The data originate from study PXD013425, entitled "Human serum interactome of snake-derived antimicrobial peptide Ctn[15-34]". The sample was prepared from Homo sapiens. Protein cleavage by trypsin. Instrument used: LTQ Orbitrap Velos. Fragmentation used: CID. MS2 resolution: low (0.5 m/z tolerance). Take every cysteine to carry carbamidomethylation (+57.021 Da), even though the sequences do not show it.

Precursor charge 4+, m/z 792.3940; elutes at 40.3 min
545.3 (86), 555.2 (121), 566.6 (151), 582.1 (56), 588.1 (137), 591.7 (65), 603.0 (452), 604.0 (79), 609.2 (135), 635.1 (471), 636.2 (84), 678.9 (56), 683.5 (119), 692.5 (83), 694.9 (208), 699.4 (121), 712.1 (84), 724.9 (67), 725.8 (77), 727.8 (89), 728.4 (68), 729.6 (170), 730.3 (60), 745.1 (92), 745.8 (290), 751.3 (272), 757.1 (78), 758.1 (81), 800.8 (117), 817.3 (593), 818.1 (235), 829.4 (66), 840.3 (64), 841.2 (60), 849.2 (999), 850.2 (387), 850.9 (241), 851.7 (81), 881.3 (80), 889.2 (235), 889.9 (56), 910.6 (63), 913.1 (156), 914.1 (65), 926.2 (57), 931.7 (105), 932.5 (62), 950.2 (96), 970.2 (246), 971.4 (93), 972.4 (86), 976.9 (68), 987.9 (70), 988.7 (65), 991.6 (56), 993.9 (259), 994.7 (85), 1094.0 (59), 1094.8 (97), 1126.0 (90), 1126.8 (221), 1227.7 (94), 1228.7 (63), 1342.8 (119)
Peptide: GMADQDGLKPTIDKPSEDSPPLEM(ox)LGPRR [very strong]
PTMs: oxidation on M24
Chemical formula: C133H220N38O47S2
Calculated monoisotopic mass: 3165.5434 Da
Mass error: +1.1 ppm
Cleavages seen: 9 of 28
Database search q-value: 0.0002
Protein: Inter-alpha-trypsin inhibitor heavy chain H1 (ITIH1, P19827)
Residues: 613-641
Taxon: Homo sapiens
Order not shown by the fragments: G1-D4, Q5-K9, P10-I12, S19-R29
Labelled peaks: 566.6: y15³⁺ | 609.2: y16³⁺ | 635.1: y11²⁺ | 692.5: y12²⁺ | 728.4: y6-NH3 | 751.3: y20³⁺ | 757.1: y13²⁺ | 800.8: y14²⁺ | 849.2: y15²⁺ | 913.1: y16²⁺ | 931.7: y25³⁺ | 950.2: b18²⁺ | 993.9: b19²⁺ or y27³⁺ | 1126.0: y20²⁺ | 1227.7: b12 | 1228.7: b12 13C | 1342.8: b13